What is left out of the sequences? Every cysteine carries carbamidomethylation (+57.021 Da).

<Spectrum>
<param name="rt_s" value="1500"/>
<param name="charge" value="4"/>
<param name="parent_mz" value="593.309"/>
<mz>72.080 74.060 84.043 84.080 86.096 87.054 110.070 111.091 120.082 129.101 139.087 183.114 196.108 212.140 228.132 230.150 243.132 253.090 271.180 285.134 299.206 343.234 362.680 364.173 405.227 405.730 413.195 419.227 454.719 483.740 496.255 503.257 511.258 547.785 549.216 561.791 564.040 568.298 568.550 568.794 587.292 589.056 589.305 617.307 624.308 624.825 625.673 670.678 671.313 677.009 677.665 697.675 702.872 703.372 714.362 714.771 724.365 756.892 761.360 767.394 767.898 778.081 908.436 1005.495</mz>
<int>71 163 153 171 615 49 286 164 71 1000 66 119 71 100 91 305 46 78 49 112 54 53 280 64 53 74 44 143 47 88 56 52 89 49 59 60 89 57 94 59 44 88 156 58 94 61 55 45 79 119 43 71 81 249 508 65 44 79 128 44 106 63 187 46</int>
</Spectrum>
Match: TKLEDHLEGVINIFHQYSAR
Match confidence: 0.99
Lower-ranked matches: -
Modified residues: none | Intensity explained: 61% | Cleavages seen: 12 of 19 | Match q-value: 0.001 | Species: Equus caballus | Observed mass: 2369.207 Da
Ion assignments:
y4 496.255
y5 624.308
y6 761.360
y7 908.436
y7++ 454.719
y8++ 511.258
y10++ 624.825
y12++ 702.872
y13++ 767.394
y18+++ 714.362
b2 230.150
b3 343.234
b5 587.292
b6 724.365
b6++ 362.680
b7++ 419.227
b8++ 483.740
b10++ 561.791
b16+++ 625.673
b2-H2O 212.140
b4-NH3++ 228.132
b9-H2O 1005.495
b9-H2O++ 503.257
a1 74.060
precursor-NH3++++ 589.056
internal LE 243.132
internal DH 253.090
internal FH 285.134
internal FHQ 413.195
imm(V) 72.080
imm(E-H2O) 84.043
imm(K-NH3) 84.080
imm(L/I) 86.096
imm(N) 87.054
imm(H) 110.070
imm(F) 120.082
precursor-NH3++++ iso1 589.305

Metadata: In terms of species, the sample is from Equus caballus. Protein cleavage by trypsin. Fragmentation | CID.